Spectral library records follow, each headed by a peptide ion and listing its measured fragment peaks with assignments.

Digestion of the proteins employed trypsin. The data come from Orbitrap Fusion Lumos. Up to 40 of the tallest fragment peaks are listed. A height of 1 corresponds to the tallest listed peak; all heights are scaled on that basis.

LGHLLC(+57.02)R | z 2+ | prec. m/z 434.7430
110.071,"0.123" <imm(H)>
115.086,"0.118"
129.102,"0.049"
130.086,"0.038"
136.075,"0.028"
143.081,"0.156"
143.117,"0.024" <a2>
147.112,"0.047"
158.092,"0.025" <y1-NH3>
171.112,"0.029" <b2>
175.119,"0.046" <y1>
185.165,"0.130"
195.087,"0.044"
197.128,"0.121"
213.159,"0.034"
223.155,"0.027"
242.149,"0.215"
269.124,"0.020"
308.170,"0.050" <b3>
312.129,"0.027"
329.156,"0.075"
369.249,"0.019"
448.232,"0.108" <y3>
458.197,"0.066"
480.185,"0.023"
498.193,"0.065"
515.220,"1.000"
561.317,"0.202" <y4>
595.411,"0.024"
611.278,"0.031"
623.403,"0.062"
628.303,"0.746"
694.478,"0.031"
698.377,"0.098" <y5>
720.361,"0.033"
722.478,"0.035"
727.372,"0.197"
755.391,"0.047"
755.399,"0.040" <y6>
798.400,"0.022"
Chance of being right: 98%